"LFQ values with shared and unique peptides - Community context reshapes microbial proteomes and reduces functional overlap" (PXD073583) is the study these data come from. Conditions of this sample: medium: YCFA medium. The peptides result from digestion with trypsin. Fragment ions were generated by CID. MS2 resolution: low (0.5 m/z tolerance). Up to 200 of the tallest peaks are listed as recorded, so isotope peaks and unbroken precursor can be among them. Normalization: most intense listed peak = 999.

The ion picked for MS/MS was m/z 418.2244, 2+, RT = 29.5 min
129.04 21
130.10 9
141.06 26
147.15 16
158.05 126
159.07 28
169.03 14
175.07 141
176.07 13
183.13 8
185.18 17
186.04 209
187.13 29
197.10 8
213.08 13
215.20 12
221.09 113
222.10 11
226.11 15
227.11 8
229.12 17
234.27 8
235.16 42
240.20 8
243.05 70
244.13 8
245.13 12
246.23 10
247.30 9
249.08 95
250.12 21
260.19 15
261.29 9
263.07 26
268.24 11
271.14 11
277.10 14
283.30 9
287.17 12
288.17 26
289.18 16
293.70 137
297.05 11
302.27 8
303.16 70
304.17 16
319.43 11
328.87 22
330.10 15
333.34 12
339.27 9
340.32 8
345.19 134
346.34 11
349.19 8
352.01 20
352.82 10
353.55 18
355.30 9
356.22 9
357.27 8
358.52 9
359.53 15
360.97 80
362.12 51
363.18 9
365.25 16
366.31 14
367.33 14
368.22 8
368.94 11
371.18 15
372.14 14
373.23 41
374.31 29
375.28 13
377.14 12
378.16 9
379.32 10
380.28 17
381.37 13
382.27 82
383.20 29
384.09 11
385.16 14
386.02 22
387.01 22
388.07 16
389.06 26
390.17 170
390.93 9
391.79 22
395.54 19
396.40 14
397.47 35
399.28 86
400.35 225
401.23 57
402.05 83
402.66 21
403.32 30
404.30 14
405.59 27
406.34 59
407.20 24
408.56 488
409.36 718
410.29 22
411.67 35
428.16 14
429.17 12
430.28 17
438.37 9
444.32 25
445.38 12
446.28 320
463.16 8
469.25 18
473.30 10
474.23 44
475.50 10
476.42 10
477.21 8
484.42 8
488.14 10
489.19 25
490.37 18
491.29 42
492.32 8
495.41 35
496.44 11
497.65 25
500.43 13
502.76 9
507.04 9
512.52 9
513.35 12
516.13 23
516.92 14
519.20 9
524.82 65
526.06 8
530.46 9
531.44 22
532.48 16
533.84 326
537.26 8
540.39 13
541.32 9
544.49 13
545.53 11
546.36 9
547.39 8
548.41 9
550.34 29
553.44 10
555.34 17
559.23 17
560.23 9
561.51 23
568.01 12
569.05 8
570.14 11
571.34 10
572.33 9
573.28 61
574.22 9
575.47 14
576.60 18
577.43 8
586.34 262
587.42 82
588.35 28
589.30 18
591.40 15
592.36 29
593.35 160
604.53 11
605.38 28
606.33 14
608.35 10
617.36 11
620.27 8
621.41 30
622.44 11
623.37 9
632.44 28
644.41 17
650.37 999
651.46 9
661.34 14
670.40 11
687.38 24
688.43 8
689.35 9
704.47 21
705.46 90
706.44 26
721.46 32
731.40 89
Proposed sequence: NAGFTGLR
Reliability: almost certain, 99%
Lower-ranked matches: none found
Mods: none
Molecular formula: C36H58N12O11
Calculated monoisotopic mass: 834.4348 Da
Precursor mass error: -0.7 ppm
Taxon: Butyrivibrio fibrisolvens
Neutral mass: 834.434 Da
Order taken from the database: none
Marked peaks: 650.37 -> y6, 409.36 -> precursor-H2O(2+), 446.28 -> y4, 186.04 -> b2, 390.17 -> b4, 593.35 -> y5, 175.07 -> y1, 345.19 -> y3, 158.05 -> a2 or y1-NH3, 243.05 -> b3, 474.23 -> b5-NH3, 491.29 -> b5, 373.23 -> b4-NH3, 721.46 -> y7, 288.17 -> y2, 651.46 -> y6 13C, 492.32 -> b5 13C